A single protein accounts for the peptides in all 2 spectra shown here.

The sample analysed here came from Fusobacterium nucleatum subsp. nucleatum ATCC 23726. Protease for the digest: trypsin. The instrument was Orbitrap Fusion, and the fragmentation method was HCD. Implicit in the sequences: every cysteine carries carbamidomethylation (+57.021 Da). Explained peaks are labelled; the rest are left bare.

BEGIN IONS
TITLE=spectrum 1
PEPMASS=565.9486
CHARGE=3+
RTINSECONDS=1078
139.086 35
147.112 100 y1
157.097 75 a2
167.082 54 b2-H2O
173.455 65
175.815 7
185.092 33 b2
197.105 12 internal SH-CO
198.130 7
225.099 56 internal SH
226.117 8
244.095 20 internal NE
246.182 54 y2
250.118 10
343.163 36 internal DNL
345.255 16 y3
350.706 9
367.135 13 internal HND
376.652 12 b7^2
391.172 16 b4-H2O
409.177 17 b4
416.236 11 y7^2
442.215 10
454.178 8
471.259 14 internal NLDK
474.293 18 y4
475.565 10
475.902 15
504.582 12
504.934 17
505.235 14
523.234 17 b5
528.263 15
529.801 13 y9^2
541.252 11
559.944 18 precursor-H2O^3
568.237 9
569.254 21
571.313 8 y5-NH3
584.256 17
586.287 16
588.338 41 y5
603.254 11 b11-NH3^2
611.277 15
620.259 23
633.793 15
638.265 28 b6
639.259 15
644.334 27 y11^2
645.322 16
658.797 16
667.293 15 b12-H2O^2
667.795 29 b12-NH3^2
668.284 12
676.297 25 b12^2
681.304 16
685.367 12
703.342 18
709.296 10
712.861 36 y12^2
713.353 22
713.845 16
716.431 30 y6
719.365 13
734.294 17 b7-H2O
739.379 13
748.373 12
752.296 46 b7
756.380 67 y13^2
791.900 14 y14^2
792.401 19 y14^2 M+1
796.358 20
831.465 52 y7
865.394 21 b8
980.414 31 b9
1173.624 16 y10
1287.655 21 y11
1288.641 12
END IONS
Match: (ac)-AASHNDNLDKNEVVK
Reliability: 0.85

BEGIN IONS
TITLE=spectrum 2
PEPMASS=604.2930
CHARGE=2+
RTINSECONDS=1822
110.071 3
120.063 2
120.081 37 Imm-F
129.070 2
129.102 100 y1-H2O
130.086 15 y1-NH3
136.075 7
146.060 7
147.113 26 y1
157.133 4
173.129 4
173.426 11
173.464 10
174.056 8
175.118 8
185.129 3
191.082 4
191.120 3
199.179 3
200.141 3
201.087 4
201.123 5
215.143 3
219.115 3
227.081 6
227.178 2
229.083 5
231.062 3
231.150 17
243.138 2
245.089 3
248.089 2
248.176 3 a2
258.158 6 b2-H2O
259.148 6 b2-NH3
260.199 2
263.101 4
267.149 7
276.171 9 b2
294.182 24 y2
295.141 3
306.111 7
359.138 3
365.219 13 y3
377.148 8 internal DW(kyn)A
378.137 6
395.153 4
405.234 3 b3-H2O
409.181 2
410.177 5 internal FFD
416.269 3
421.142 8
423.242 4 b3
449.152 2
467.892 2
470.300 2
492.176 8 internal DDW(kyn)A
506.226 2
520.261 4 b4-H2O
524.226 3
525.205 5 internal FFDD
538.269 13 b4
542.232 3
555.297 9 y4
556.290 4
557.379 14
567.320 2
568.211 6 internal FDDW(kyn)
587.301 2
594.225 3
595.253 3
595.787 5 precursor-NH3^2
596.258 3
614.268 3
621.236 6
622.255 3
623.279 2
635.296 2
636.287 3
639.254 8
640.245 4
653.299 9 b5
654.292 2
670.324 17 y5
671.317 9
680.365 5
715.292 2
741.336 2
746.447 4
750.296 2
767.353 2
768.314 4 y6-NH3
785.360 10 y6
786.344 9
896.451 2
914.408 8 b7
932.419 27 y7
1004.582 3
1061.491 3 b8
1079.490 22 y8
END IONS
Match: KFFDDW(kyn)AFK
Reliability: 0.90

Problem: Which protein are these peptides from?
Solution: ADP-L-glycero-D-manno-heptose-6-epimerase (hldD, Q8RIA5).

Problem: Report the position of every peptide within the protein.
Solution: KFFDDWAFK (150-158), AASHNDNLDKNEVVK (264-278).

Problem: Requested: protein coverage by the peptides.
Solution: Out of 332 residues, 24; that is 7%.